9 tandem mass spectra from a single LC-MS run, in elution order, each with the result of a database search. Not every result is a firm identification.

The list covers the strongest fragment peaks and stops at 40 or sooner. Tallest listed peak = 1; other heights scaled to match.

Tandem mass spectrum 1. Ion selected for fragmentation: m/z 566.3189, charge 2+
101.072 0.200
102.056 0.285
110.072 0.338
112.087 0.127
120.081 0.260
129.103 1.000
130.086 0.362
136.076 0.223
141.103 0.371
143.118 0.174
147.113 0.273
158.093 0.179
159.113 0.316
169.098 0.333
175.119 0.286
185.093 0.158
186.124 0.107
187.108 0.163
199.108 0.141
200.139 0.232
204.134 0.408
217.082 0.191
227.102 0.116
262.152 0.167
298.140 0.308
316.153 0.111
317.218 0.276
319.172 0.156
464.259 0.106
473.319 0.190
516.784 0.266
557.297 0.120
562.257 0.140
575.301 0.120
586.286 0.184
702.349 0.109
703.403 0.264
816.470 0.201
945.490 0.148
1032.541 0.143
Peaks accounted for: {"y1 +K": 147.113, "y4 +EE(cam)L": 575.301, "y5 +K": 703.403, "y6 +L": 816.470, "y8 +SE": 1032.541, "y8^2": 516.784, "b2 +VS": 187.108, "b3 +E": 316.153, "y1-18": 129.103, "y1-17": 130.086, "y4-18": 557.297, "y7-18^2": 464.259, "b2-18": 169.098, "b3-18": 298.140, "a2": 159.113, "immonium E": 102.056}
Rank 1: VSELKEE(cam)LK
Conf.: 20%
Also possible: VSELKE(cam)ELK (confidence 20%); VSELKEELK(cam) (confidence 20%)

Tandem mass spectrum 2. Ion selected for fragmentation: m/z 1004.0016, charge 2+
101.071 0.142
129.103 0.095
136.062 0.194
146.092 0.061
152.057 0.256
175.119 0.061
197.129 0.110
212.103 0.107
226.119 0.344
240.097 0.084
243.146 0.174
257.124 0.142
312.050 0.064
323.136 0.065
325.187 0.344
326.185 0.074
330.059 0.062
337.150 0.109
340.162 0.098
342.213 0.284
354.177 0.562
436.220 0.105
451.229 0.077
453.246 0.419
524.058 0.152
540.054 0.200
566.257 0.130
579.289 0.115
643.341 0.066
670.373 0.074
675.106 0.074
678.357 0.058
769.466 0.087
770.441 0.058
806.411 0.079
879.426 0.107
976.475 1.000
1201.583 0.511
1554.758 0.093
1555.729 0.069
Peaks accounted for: {"y7": 879.426, "y8 +P": 976.475, "y11 +PGA": 1201.583, "y14 +PQQ": 1554.758, "b2 +(+26)-IG": 197.129, "b3 +Q": 325.187, "b4 +Q": 453.246, "b6 +PQ": 678.357, "b7 +Q": 806.411, "y1-18": 129.103, "b4-17": 436.220, "int. QP": 226.119, "int. QQ": 257.124, "int. QQP": 354.177, "int. PQQP": 451.229, "int. PPQQD": 566.257, "int. PQQPGA": 579.289, "immonium Q": 101.071}
Rank 1: (+26)-IGQQPQQPGAPPQQDYTK
Conf.: 40%

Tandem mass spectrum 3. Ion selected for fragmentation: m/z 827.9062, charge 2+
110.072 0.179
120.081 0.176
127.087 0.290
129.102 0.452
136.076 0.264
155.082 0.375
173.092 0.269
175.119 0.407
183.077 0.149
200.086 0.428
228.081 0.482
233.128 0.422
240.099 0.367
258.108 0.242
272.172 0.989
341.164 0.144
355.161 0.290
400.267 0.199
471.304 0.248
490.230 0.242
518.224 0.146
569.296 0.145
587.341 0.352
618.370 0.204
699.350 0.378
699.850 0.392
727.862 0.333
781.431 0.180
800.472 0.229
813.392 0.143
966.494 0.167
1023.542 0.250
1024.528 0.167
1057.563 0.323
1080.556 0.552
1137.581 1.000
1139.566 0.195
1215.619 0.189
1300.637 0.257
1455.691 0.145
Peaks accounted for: {"y1 +R": 175.119, "y2 +P": 272.172, "y3 +K": 400.267, "y4 +A": 471.304, "y5 +F": 618.370, "y6 +Y": 781.431, "y9 +GGQ": 1023.542, "y10 +G": 1080.556, "y11 +G": 1137.581, "y11^2": 569.296, "y12 +Y": 1300.637, "y13^2 +P": 699.350, "y14^2 +G": 727.862, "b3 +(+26)-SSG": 258.108, "b4 +P": 355.161, "b5 +Y": 518.224, "b2-18": 183.077, "b3-18": 240.099, "a2": 173.092, "a5": 490.230, "int. GP-28": 127.087, "int. GP": 155.082, "immonium F": 120.081, "immonium Y": 136.076, "y13^2 iso1": 699.850}
Rank 1: (+26)-SSGPYGGGGQYFAKPR
Conf.: 90%

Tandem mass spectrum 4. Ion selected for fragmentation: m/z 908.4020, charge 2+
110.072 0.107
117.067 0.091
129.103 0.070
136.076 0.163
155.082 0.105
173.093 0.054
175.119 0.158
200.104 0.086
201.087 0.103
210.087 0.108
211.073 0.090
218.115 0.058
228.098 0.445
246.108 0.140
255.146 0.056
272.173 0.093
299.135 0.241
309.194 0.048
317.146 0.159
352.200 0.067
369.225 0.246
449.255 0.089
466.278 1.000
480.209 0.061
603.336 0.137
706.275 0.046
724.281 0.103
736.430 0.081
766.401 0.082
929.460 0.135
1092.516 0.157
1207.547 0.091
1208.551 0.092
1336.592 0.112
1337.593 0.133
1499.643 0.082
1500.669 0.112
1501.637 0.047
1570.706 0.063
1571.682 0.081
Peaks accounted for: {"y1 +R": 175.119, "y2 +P": 272.173, "y3 +P": 369.225, "y4 +P": 466.278, "y5 +H": 603.336, "y6 +Y": 766.401, "y7 +Y": 929.460, "y8 +Y": 1092.516, "y9 +D": 1207.547, "y10 +E": 1336.592, "y11 +Y": 1499.643, "y12 +A": 1570.706, "b2 +(cam)-ST": 246.108, "b3 +A": 317.146, "b4 +Y": 480.209, "b6 +ED": 724.281, "y2-17": 255.146, "y3-17": 352.200, "y4-17": 449.255, "b2-18": 228.098, "b3-18": 299.135, "b6-18": 706.275, "a1": 117.067, "a2": 218.115, "int. TA-18": 155.082, "int. TA": 173.093, "immonium H": 110.072, "immonium Y": 136.076, "y9 iso1": 1208.551, "y10 iso1": 1337.593}
Rank 1: (cam)-STAYEDYYYHPPPR
Conf.: 75%

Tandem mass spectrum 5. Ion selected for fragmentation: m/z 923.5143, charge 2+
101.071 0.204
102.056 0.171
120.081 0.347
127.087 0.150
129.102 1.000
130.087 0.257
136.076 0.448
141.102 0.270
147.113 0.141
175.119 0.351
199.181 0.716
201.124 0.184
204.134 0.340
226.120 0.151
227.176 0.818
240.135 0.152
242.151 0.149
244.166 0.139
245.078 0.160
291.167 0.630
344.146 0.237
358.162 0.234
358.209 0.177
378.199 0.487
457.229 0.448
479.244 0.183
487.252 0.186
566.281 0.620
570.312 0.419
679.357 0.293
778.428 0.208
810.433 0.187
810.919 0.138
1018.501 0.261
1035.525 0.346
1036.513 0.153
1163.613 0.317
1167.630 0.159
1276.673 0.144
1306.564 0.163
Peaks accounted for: no ion series assigned
Rank 1: no reliable match

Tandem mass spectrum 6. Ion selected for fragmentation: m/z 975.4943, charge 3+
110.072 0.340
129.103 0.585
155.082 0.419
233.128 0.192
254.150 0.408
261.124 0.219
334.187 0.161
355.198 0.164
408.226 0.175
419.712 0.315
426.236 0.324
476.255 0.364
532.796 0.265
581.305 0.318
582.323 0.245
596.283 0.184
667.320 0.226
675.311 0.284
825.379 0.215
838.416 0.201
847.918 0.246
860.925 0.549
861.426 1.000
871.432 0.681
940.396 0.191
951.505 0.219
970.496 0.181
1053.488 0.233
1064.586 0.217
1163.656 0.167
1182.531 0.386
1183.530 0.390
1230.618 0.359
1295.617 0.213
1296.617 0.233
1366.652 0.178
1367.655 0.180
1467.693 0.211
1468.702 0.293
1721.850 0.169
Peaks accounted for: {"y6": 675.311, "y8 +PV": 871.432, "y9 +V": 970.496, "y11 +PY": 1230.618, "b7": 838.416, "b7^2": 419.712, "b8 +I": 951.505, "b8^2": 476.255, "b9 +I": 1064.586, "b9^2": 532.796, "b10 +V": 1163.656, "b15^2": 847.918, "int. PVH": 334.187, "int. PVHFD": 596.283, "int. PVHFDA": 667.320, "immonium H": 110.072}
Rank 1: TTQANKH(cam)IIVAC(cam)EGNPYVPVHFDASV
Conf.: 20%
Also possible: TTQANK(cam)HIIVAC(cam)EGNPYVPVHFDASV (confidence 15%); (cam)-TTQANKHIIVAC(cam)EGNPYVPVHFDASV (confidence 5%)

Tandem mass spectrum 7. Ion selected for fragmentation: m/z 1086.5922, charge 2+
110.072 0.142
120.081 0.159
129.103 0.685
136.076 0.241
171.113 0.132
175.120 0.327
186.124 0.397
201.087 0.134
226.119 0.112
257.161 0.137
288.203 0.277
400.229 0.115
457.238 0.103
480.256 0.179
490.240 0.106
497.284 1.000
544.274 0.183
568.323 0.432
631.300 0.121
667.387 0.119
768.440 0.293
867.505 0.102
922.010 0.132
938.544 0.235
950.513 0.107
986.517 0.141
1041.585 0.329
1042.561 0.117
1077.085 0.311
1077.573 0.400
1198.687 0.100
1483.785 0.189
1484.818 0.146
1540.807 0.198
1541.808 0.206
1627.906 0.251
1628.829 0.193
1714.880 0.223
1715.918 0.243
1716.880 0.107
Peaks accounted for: {"y1 +R": 175.120, "y4 +PGA": 400.229, "y5 +P": 497.284, "y6 +A": 568.323, "y7 +V": 667.387, "y8 +T": 768.440, "y9 +V": 867.505, "y10 +A": 938.544, "y12 +LF": 1198.687, "y17": 1627.906, "y18 +S": 1714.880, "y19^2 +K": 922.010, "y20^2 +G": 950.513, "b2 +EA": 201.087, "b5 +AGK": 457.238, "b6 +S": 544.274, "b7 +S": 631.300, "y5-17": 480.256, "p-18^2": 1077.085, "p-17^2": 1077.573, "int. AV": 171.113, "int. GK": 186.124, "int. PGA": 226.119, "int. AGK": 257.161, "immonium F": 120.081}
Rank 1: EAAGKSSGPTSLFAVTVAPPGAR at M+1
Conf.: 90%

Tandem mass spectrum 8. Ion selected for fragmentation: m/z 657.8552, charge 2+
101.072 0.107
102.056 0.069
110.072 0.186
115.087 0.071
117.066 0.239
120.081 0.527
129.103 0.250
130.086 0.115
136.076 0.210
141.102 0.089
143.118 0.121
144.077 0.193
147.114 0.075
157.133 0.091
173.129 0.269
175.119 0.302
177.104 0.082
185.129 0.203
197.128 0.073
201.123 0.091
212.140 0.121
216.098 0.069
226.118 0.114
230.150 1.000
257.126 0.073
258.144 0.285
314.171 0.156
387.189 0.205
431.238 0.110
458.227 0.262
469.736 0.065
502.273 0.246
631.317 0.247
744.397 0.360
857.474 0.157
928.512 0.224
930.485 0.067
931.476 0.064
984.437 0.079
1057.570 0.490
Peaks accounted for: {"y1 +R": 175.119, "y4 +GQA": 431.238, "y5 +A": 502.273, "y6 +E": 631.317, "y7 +L": 744.397, "y8 +L": 857.474, "y9 +A": 928.512, "y10 +E": 1057.570, "b2 +(cam)-SI": 258.144, "b3 +E": 387.189, "b4 +A": 458.227, "a1": 117.066, "a2": 230.150, "int. AL-28": 157.133, "int. AL": 185.129, "int. AGQ": 257.126, "int. IEA": 314.171, "immonium Q": 101.072, "immonium E": 102.056}
Rank 1: (cam)-SIEALLEAGQAR
Conf.: 65%

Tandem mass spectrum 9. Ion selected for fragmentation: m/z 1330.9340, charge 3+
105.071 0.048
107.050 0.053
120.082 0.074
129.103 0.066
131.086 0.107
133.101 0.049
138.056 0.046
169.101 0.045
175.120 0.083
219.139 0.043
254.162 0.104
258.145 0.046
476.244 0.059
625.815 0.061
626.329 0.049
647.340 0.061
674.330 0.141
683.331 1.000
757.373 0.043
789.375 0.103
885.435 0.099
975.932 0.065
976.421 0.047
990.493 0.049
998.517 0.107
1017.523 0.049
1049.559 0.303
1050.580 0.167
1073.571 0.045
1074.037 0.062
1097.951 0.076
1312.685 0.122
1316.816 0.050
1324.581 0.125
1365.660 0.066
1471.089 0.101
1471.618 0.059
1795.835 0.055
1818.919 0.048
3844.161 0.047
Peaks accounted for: {"y1 +R": 175.120, "y9": 1049.559, "y16": 1795.835, "b2 +RP": 254.162, "b7^2": 476.244, "b10^2 +AVE": 625.815, "b11 +D": 1365.660, "b11^2": 683.331, "b13^2 +PD": 789.375, "b16^2 +EED": 975.932, "b18^2 +ED": 1097.951, "b25^2": 1471.089, "b11-18^2": 674.330, "p-18^3": 1324.581, "immonium F": 120.082}
Rank 1: RPWRPEEAVEDPDEEDEDNTSEAEN(deam)GFSLEEVLR at M+1
Conf.: 85%

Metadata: The study's record names Escherichia coli and Homo sapiens. The study presents Orthogonal Organic Phase Separation (OOPS), a method that enriches RNA-binding proteins from the interface of an acid guanidinium-phenol-chloroform extraction, for proteomics. It is applied to human cell lines and E. coli, including UV-crosslinked versus non-crosslinked samples and a cell-cycle arrest model. Conditions of this sample: strain: HEK-293; material: cells; method: Q Exactive, data-dependent HCD, unlabeled. Protein cleavage by trypsin. Frag. method: HCD.